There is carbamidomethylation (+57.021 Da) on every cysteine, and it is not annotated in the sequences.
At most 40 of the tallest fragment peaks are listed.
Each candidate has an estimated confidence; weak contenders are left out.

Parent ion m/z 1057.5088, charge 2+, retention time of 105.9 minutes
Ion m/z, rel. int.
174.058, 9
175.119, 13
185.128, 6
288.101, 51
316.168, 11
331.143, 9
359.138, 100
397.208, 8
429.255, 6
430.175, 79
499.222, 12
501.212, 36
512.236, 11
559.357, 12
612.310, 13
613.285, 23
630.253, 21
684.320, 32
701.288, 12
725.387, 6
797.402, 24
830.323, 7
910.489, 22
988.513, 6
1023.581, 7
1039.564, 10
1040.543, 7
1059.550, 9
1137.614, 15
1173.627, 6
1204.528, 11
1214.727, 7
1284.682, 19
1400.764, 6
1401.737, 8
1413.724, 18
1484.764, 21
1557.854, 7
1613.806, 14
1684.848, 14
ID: [+42.0106]-MNAAAEAEFNILLATDSYK
Match probability: 99%
Could also be: none
Modifications: acetylation on the N-terminus
Chemical formula: C93H144N22O32S
Theoretical neutral mass: 2113.0038 Da
Precursor mass error: -0.3 ppm
Matched intensity: 79%
Cleavages seen: 16 of 18
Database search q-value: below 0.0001
Precursor neutral mass: 2113.003 Da
Order not shown by the fragments: S17-K19
Ions assigned: b3 = 359.138, b4 = 430.175, b2 = 288.101, b5 = 501.212, y6 = 684.320, y7 = 797.402, y5 = 613.285, y8 = 910.489, b6 = 630.253, y13 = 1484.764, y11 = 1284.682, y12 = 1413.724, y10 = 1137.614, y15 = 1684.848, y14 = 1613.806, b7 = 701.288, b11 = 1204.528, y4 = 512.236, b1 = 174.058, a3 = 331.143, y3 = 397.208, y9 = 1023.581, internal LA = 185.128

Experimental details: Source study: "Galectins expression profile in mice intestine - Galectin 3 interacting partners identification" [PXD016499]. Sample from Mus musculus. Conditions of this sample: strain: C57BL/6; material: jejunum enterocytes. The digesting enzyme was trypsin. Fragmentation was done with HCD.